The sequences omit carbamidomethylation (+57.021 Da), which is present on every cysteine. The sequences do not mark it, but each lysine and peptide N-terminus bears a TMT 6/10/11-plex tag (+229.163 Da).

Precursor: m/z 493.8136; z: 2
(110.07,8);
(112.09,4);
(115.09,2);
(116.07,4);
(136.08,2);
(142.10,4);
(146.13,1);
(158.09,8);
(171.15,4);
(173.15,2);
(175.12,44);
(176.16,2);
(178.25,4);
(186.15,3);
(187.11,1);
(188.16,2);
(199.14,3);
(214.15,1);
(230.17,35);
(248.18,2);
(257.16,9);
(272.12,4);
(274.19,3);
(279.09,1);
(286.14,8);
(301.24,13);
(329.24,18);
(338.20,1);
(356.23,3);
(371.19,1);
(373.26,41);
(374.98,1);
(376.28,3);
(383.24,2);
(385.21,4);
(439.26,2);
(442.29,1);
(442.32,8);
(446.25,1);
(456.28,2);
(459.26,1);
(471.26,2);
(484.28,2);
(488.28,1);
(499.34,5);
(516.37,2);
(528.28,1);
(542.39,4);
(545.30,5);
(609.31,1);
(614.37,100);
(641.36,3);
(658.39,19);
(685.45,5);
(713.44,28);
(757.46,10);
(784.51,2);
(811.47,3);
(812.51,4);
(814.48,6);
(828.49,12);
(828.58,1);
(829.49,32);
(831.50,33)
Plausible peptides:
  VLGDVVR (confidence 0.99)
Elemental formula: C41[13C]4H80N11[15N]O12 | Calculated mass: 985.6123 Da | Error: +0.3 ppm | Explained intensity: 71% | Backbone bonds with an ion: 6 of 6 | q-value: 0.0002 | Protein: A-kinase anchor protein 13 (AKAP13, Q12802) | Precursor neutral mass: 985.613 Da | Order not fixed by the main ion series: none
Marked peaks: immonium R-17 (112.09), y1-17 (158.09), int(VV-28) (171.15), y1 (175.12), int(VV) (199.14), intact tag (230.17), y2-17 (257.16), int(GDV) (272.12), y2 (274.19), int(LGD) (286.14), a1 (301.24), b1 (329.24), y3-17 (356.23), int(GDVV) (371.19), y3 (373.26), int(LGDV) (385.21), b2 (442.32), y4-17 (471.26), y4 (488.28), b3 (499.34), y5-17 (528.28), y5 (545.30), b4 (614.37), y6-17 (641.36), y6 (658.39), a5 (685.45), b5 (713.44), a6 (784.51), b6 (812.51)

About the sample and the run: organism=Homo sapiens. The study measures time-resolved protein secretion of the hepatocyte cell lines HepG2 and HepaRG after acute-phase stimulation with IL1b or IL6, using short serum-free collection windows over several days. It also tests ADAM and matrix metalloprotease inhibitors, such as TAPI-0, for their effect on cell surface shedding. Samples were multiplexed with TMT labels. Recorded for this sample: material: secretome (cell culture supernatant). Peptides were produced with trypsin as the protease. Acquisition was done on Q Exactive.